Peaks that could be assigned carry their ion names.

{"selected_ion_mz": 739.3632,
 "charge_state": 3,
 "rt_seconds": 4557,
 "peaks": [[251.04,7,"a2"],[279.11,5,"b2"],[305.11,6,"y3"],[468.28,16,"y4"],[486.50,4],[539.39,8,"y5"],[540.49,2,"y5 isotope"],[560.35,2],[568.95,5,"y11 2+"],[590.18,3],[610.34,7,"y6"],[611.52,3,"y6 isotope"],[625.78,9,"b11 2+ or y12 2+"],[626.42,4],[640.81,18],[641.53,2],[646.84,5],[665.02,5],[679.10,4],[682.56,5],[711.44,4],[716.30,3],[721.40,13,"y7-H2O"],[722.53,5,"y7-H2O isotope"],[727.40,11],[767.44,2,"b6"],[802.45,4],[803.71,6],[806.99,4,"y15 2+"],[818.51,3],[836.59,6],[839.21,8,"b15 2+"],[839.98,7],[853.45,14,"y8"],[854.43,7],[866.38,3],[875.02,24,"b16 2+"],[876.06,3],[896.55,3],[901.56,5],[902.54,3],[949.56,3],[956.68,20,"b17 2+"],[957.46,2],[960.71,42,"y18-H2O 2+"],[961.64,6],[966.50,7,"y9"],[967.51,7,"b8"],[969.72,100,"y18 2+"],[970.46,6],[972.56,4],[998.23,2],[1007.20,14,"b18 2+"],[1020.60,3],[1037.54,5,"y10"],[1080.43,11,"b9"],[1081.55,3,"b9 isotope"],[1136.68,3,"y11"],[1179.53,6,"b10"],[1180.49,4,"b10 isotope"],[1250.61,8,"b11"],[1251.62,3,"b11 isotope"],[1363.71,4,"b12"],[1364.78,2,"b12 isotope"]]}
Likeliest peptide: DYPDLYEAIVALNEAAYTGK
How sure: confident
Theoretical neutral mass: 2215.0685 Da; Error: -0.3 ppm; Matched intensity: 72%

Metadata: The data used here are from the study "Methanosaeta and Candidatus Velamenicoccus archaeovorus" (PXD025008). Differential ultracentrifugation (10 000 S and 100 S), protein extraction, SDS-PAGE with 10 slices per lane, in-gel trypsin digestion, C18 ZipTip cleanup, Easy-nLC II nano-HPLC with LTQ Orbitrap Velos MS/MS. The sample: run type: fraction series; organism: Methanosaeta and Candidatus Velamenicoccus archaeovorus (enrichment culture); material: cells; medium: methanogenic medium with limonene as carbon source; fraction: gel slice 10. Peptides were produced with trypsin as the protease. Recorded with CID fragmentation (instrument: LTQ Orbitrap Velos). The fragment scans are low resolution (about ±0.5 m/z).